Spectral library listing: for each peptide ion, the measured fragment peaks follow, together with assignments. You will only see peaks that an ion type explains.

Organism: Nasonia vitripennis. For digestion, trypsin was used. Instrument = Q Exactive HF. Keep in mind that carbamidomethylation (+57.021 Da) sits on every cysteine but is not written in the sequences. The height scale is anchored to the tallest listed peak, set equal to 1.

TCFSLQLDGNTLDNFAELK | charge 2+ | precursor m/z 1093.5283
201.123   0.159 "internal-SL", 215.139   0.105 "internal-TL"
234.090   0.128 "a2", 242.149   0.182 "internal-LQ"
260.196   0.369 "y2", 262.085   0.904 "b2"
308.105   0.114 "internal-CF", 329.181   0.125 "internal-SLQ"
371.230   0.142 "y3-H2O", 389.241   0.147 "y3"
409.153   0.374 "b3", 460.277   0.241 "y4"
476.248   0.134 "internal-FSLQ", 478.174   0.426 "b4-H2O"
496.186   0.353 "b4", 591.260   0.253 "b5-H2O"
607.347   0.186 "y5", 609.264   0.226 "b5"
719.313   0.190 "b6-H2O", 721.392   0.472 "y6"
737.321   0.220 "b6", 832.409   0.137 "b7-H2O"
836.414   0.352 "y7", 850.423   0.164 "b7"
949.505   0.205 "y8", 1050.550   0.263 "y9"
1164.595   0.173 "y10", 1203.586   0.105 "y11-H2O"
1204.589   0.143 "y11-NH3", 1221.606   0.778 "y11"
1318.619   0.126 "y12-H2O", 1319.621   0.167 "y12-NH3"
1336.637   1.000 "y12", 1431.686   0.125 "y13-H2O"
1432.679   0.153 "y13-NH3", 1449.721   0.896 "y13"
1559.776   0.146 "y14-H2O", 1560.760   0.479 "y14-NH3"
1577.780   0.373 "y14", 1690.869   0.231 "y15"
1777.900   0.252 "y16"
Confidence in the match: 0.99

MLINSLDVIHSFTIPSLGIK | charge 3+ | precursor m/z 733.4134
187.144   0.046 "internal-TI-CO", 201.123   0.034 "internal-SL"
215.138   0.057 "internal-TI", 217.136   1.000 "a2"
228.133   0.063 "internal-IN", 245.131   0.538 "b2"
297.155   0.032 "internal-INS-H2O", 315.165   0.050 "internal-INS"
316.151   0.030 "internal-SLD", 317.218   0.071 "y3"
355.198   0.044 "internal-PSLG", 358.215   0.070 "b3"
415.218   0.034 "internal-SLDV", 430.192   0.068 "internal-NSLD"
430.299   0.035 "y4", 591.339   0.046 "y11-H2O²⁺"
600.342   0.124 "y11²⁺", 614.386   0.429 "y6"
727.470   0.052 "y7", 763.932   0.074 "y14²⁺"
820.474   0.059 "y15²⁺", 828.517   0.080 "y8"
854.981   0.033 "y16-H2O²⁺", 863.991   0.141 "y16²⁺"
912.012   0.051 "y17-H2O²⁺", 912.507   0.086 "y17-H2O²⁺ iso1"
921.012   0.284 "y17²⁺", 969.045   0.046 "y18-NH3²⁺"
975.587   0.108 "y9", 977.557   0.263 "y18²⁺"
1034.092   0.039 "y19²⁺", 1062.619   0.225 "y10"
1199.676   0.293 "y11", 1312.763   0.104 "y12"
Confidence in the match: 0.99

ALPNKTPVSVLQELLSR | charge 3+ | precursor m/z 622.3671
157.133   0.645 "a2", 169.133   0.070 "internal-PV-CO"
175.119   0.171 "y1", 185.128   0.249 "b2"
187.108   0.060 "internal-VS", 197.129   0.069 "internal-PV"
212.103   0.139 "internal-PN", 242.149   0.118 "internal-LQ"
245.127   0.051 "y2-NH3", 262.151   0.208 "y2"
340.199   0.195 "internal-PNK", 364.208   0.112 "y6-H2O²⁺"
375.235   0.216 "y3", 429.752   0.061 "y7²⁺"
441.245   0.287 "internal-PNKT", 488.318   0.391 "y4"
599.352   0.047 "y5-H2O", 617.361   0.604 "y5"
625.367   0.122 "b6", 637.369   0.092 "internal-PNKTPV"
727.408   0.076 "y6-H2O", 728.395   0.193 "y6-NH3"
745.419   1.000 "y6", 821.481   0.048 "b8"
832.474   0.054 "y15-NH3²⁺", 840.981   0.146 "y15²⁺"
841.483   0.210 "y7-NH3", 858.502   0.576 "y7"
890.509   0.072 "b9-H2O", 908.512   0.093 "b9"
957.569   0.099 "y8", 1007.586   0.113 "b10"
1044.603   0.238 "y9", 1240.720   0.489 "y11"
1341.777   0.134 "y12"
Confidence in the match: 0.99

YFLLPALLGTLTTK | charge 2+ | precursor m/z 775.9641
120.081   0.135 "Imm-F", 129.102   0.050 "y1-H2O"
136.075   0.200 "Imm-Y", 141.102   0.010 "internal-PA-CO"
147.113   0.035 "y1", 169.097   0.039 "internal-PA"
183.149   0.010 "internal-LP-CO", 199.180   0.047 "internal-LL-CO"
211.144   0.010 "internal-LP", 227.175   0.029 "internal-LL"
233.164   0.028 "internal-FL-CO", 261.159   0.054 "internal-FL"
282.180   0.069 "internal-LPA", 283.143   0.400 "a2"
311.138   0.907 "b2", 349.207   0.022 "y3"
374.243   0.028 "internal-FLL", 395.264   0.036 "internal-LLPA"
424.222   0.544 "b3", 462.293   0.031 "y4"
507.812   0.096 "y10²⁺", 509.311   0.023 "a4"
537.305   0.023 "b4", 553.332   0.024 "internal-PALLGT"
563.337   0.029 "y5", 620.360   0.124 "y6"
705.394   0.011 "b6", 733.445   0.102 "y7"
846.529   0.055 "y8", 917.562   0.049 "y9"
996.609   0.070 "y10-H2O", 997.599   0.026 "y10-NH3"
1014.617   1.000 "y10", 1127.693   0.109 "y11"
1240.789   0.086 "y12"
Confidence in the match: 0.99

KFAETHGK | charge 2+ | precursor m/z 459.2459
84.082   0.784 "Imm-K-NH3", 110.072   0.084 "Imm-H"
129.102   1.000 "y1-H2O", 130.086   0.072 "y1-NH3"
147.113   0.197 "y1", 204.135   0.059 "y2"
341.190   0.062 "y3", 442.240   0.070 "y4"
450.730   0.081 "parent-NH3²⁺", 642.325   0.245 "y6"
789.396   0.207 "y7"
Confidence in the match: 0.99

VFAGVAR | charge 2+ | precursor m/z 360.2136
72.081   0.610 "Imm-V", 112.087   0.060 "Imm-R-NH3"
120.081   0.797 "Imm-F", 158.092   0.122 "y1-NH3"
175.119   1.000 "y1", 219.149   0.490 "a2"
228.134   0.058 "internal-AGV", 229.130   0.068 "b2-H2O"
247.143   0.145 "b2", 402.245   0.221 "y4"
473.283   0.736 "y5", 620.350   0.138 "y6"
Confidence in the match: 0.95